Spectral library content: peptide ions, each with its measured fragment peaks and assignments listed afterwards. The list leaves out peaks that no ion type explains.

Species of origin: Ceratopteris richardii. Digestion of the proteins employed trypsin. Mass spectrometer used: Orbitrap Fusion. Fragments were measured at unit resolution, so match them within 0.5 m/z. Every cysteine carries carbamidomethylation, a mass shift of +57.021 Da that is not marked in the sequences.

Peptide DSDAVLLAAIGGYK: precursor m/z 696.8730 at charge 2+
367.2 30 y3
389.2 22 b4
424.2 48 y4
425.3 9 y4 13C
488.2 32 b5
537.3 52 y5
538.3 13 y5 13C
601.3 38 b6
602.3 12 b6 13C
608.4 69 y6
609.4 26 y6 13C
679.4 100 y7
680.4 23 y7 13C
687.7 43 precursor-18^2+
714.3 36 b7
715.3 9 b7 13C
785.4 61 b8
786.4 19 b8 13C
792.5 52 y8
793.4 20 y8 13C
838.4 9 b9-18
856.4 55 b9
857.5 21 b9 13C
905.6 92 y9
906.5 41 y9 13C
969.5 41 b10
970.5 14 b10 13C
1004.6 22 y10
1005.6 10 y10 13C
1008.6 25 b11-18
1009.5 10 b11-18 13C
1026.5 46 b11
1027.5 22 b11 13C
1246.7 12 b13
Estimated probability: 99%

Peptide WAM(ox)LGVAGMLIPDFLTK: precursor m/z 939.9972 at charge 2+
508.5 9 y4
518.1 5 b4
575.3 8 b5
674.3 16 b6
717.4 4 a7
720.4 100 y6
721.4 20 y6 13C
745.4 14 b7
746.3 5 b7 13C
802.3 7 b8
811.6 5 y15^2+
833.5 37 y7
834.5 11 y7 13C
847.1 4 y16^2+
915.4 4 b9-18
1018.6 4 a10
1046.5 28 b10
1047.5 11 b10 13C
1077.6 13 y9
1078.6 6 y9 13C
1134.7 53 y10
1135.6 28 y10 13C
1159.5 57 b11
1160.5 21 b11 13C
1205.6 46 y11
1206.6 20 y11 13C
1304.8 9 y12
1305.7 6 y12 13C
1361.8 13 y13
1362.9 9 y13 13C
1474.8 5 y14
Estimated probability: 99%

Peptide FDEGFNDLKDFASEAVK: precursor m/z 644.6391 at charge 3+
263.1 8 b2
533.4 6 y5
554.5 11 y10^2+
604.4 10 y6
669.0 11 y12^2+
742.6 13 y13^2+
771.1 44 y14^2+
826.6 18 y15-18^2+
835.6 100 y15^2+
866.5 9 y8
893.1 34 y16^2+
Estimated probability: 99%